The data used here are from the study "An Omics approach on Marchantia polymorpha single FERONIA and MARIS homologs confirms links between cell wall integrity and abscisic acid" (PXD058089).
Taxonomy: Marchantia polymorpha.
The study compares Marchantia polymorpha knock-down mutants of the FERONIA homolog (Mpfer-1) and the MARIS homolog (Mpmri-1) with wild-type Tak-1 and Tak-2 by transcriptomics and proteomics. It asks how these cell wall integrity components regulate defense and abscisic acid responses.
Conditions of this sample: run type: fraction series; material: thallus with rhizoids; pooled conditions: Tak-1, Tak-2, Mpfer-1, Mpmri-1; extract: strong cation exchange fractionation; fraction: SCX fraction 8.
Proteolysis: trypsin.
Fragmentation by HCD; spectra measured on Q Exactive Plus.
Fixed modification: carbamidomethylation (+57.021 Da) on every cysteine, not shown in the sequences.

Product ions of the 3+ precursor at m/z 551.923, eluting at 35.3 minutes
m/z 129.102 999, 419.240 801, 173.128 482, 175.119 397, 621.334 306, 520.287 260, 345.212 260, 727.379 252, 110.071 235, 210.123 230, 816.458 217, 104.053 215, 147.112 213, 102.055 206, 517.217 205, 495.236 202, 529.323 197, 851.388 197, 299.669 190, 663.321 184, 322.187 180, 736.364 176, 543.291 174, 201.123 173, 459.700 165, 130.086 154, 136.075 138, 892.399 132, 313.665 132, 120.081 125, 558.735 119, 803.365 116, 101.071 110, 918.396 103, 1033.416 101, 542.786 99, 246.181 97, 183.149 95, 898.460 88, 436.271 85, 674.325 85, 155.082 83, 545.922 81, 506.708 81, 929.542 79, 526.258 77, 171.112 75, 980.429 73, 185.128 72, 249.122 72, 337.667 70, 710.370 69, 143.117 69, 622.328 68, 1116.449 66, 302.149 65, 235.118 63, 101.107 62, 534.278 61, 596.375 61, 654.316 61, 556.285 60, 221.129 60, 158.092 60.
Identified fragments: 175.119 = y1 +R | 322.187 = y2 +F | 419.240 = y3 +P | 210.123 = y3(2+) | 520.287 = y4 +T | 621.334 = y5 +T | 736.364 = y6 +D | 851.388 = y7 +D | 980.429 = y8 +E | 543.291 = b4 | 674.325 = b5 +M | 337.667 = b5(2+) | 803.365 = b6 +E | 918.396 = b7 +D | 459.700 = b7(2+) | 1033.416 = b8 +D | 517.217 = b8(2+) | 158.092 = y1-NH3 | 526.258 = b4-NH3 | 1116.449 = b9-H2O | 558.735 = b9-H2O(2+) | 101.107 = a1 | 545.922 = precursor-H2O(3+) | 102.055 = imm E | 104.053 = imm M | 120.081 = imm F
Call: KREEMEDDTTPFR
ID confidence: 0.99
Elemental formula: C68H108N20O26S | Calculated mass: 1652.7464 Da | Intensity explained: 44% | Bonds covered: 9 of 12 | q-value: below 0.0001 | From protein: Uncharacterized protein (AXG93_167s1370, A0A176WQQ4) | Location: 50-62 | Protein's organism: Marchantia polymorpha | Order taken from the database: K1-E4